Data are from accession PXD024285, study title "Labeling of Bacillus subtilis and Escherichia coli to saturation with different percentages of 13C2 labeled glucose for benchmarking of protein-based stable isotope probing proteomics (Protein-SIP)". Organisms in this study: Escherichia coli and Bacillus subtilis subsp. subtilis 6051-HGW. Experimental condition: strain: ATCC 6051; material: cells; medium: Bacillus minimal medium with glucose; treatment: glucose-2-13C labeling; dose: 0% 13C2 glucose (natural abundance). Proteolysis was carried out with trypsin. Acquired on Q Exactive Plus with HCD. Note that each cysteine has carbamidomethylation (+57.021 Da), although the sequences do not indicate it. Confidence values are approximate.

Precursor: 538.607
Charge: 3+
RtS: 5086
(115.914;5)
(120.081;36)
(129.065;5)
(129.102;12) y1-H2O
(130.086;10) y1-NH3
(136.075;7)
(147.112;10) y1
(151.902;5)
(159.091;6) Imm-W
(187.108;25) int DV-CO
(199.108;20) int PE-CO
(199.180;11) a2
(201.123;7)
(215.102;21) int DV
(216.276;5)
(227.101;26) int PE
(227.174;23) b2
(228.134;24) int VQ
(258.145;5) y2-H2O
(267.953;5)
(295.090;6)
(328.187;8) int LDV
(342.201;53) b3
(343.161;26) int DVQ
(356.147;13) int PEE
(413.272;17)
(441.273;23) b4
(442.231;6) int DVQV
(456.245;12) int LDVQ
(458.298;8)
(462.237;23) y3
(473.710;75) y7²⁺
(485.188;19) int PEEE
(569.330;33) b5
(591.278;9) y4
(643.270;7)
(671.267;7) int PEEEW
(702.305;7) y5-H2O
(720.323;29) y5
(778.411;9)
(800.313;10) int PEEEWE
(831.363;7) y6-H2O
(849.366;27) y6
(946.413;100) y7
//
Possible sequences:
1. ILDVQVPEEEWEK 0.99
Mods: none | Calculated monoisotopic mass: 1612.7985 Da | Explained intensity: 85% | Bonds covered: 10 of 12 | Protein match: Dihydroxy-acid dehydratase (ilvD, P51785) | Protein's organism: Bacillus subtilis